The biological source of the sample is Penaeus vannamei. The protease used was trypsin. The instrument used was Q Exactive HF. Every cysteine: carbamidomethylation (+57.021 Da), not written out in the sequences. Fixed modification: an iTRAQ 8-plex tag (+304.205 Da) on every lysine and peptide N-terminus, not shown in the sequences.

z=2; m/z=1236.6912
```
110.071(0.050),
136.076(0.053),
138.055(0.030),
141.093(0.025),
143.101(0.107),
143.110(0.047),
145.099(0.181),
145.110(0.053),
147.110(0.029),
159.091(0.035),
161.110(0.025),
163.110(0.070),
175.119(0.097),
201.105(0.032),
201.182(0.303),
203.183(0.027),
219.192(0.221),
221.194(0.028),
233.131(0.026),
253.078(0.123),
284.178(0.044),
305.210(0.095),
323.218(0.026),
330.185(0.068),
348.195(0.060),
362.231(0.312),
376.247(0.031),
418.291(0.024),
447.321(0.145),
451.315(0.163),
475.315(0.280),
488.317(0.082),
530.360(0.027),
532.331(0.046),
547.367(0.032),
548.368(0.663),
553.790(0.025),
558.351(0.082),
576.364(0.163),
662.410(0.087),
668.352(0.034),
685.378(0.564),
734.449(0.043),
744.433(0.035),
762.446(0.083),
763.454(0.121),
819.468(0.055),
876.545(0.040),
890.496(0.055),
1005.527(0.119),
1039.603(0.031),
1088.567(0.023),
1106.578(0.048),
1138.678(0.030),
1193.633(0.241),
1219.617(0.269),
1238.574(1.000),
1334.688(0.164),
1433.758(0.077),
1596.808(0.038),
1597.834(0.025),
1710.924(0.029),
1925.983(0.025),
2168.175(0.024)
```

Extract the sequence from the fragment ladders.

Precursor m/z 1236.6912, charge 2+, neutral mass 2471.368 Da.

y series, reading in from the C-terminus, initial value water plus a proton (19.018):
y1 451.315: +432.297 = K(+304.21)
y2 548.368: +97.053 = P
y3 662.410: +114.042 = N
y4 763.454: +101.044 = T
y5 876.545: +113.091 = L/I
y6 1039.603: +163.058 = Y
y7 1138.678: +99.075 = V
y ion 1710.924: +572.246 = a gap, left open
Step from the last y ion to MH+: 761.45 = a gap, left open

b ladder, read from the N-terminal end, beginning with a proton (1.007):
b1 362.231: +361.224 = G with the terminal +304.21
b2 475.315: +113.084 = L/I
b3 576.364: +101.049 = T
b4 762.446: +186.082 = W
b5 819.468: +57.022 = G
b6 890.496: +71.028 = A
b7 1005.527: +115.031 = D
b8 1106.578: +101.051 = T
b10 1334.688: +228.110 = perhaps D + L/I, or E + V, or M + P (order unknown)
b11 1433.758: +99.070 = V
b12 1596.808: +163.050 = Y

Reading, N- to C-terminus: GLTWGADT<gap 228.110>VYLTNPK (unresolved stretches are given as masses). Each L may be isoleucine.

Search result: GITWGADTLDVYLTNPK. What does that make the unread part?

Gap 228.110 -> LD (228.111)
Its calculated mass is 2471.352 Da, and the precursor gives 2471.368.

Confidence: 0.99
Peak labels: 548.368 [y2], 362.231 [b1], 475.315 [b2], 1334.688 [b10], 576.364 [b3], 451.315 [y1], 447.321 [a2], 763.454 [y4], 1005.527 [b7], 305.210 [tag ion], 662.410 [y3], 762.446 [b4], 558.351 [b3-H2O], 1433.758 [b11], 819.468 [b5], 890.496 [b6], 136.076 [Imm-Y], 1106.578 [b8], 734.449 [a4], 876.545 [y5], 1596.808 [b12], 159.091 [Imm-W], 744.433 [b4-H2O], 1039.603 [y6], 1138.678 [y7], 1710.924 [y13], 530.360 [y2-H2O], 1088.567 [b8-H2O]